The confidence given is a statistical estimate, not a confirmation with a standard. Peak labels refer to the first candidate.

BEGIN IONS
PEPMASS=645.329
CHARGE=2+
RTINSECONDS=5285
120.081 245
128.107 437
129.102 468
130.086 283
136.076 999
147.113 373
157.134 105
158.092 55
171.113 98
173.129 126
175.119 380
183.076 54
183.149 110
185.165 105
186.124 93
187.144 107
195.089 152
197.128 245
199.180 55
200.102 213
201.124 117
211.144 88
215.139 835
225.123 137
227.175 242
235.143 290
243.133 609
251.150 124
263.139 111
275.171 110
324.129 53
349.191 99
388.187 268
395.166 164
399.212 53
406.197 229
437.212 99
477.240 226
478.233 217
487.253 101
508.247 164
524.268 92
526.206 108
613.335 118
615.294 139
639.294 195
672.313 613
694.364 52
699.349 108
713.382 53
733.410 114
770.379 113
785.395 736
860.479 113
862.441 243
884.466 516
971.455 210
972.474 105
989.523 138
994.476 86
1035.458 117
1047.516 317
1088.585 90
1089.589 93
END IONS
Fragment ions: 147.113 is y1 | 349.191 is y3 | 478.233 is y4 | 615.294 is y5 | 672.313 is y6 | 785.395 is y7 | 884.466 is y8 | 524.268 is y9^2+ | 243.133 is b2 | 406.197 is b3 | 129.102 is y1-H2O | 130.086 is y1-NH3 | 225.123 is b2-H2O | 388.187 is b3-H2O | 487.253 is b4-H2O | 215.139 is a2 | 171.113 is internal LG | 195.089 is internal GH | 235.143 is internal YV-CO | 263.139 is internal YV | 324.129 is internal GHE | 395.166 is internal GHEA | 437.212 is internal LGHE | 136.076 is immonium Y
Plausible peptides:
1) Q[Deamidated]LYVLGHEAMK - 99%
Mods: deamidation on Q1 | Molecular formula: C58H92N14O17S | Share of listed intensity explained: 57% | From protein: Ubiquitin-like modifier-activating enzyme 1 (UBA1, P22314) | Measured neutral mass: 1288.643 Da | Residues the ladder does not order: Q1-L2, A9-M10

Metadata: The sample analysed here came from Homo sapiens. Conditions of this sample: run type: fraction series; strain: HEK293; material: cells; dose: 250 µg peptide; fraction: 06. Proteins were proteolysed with trypsin. Fragmentation was done with HCD.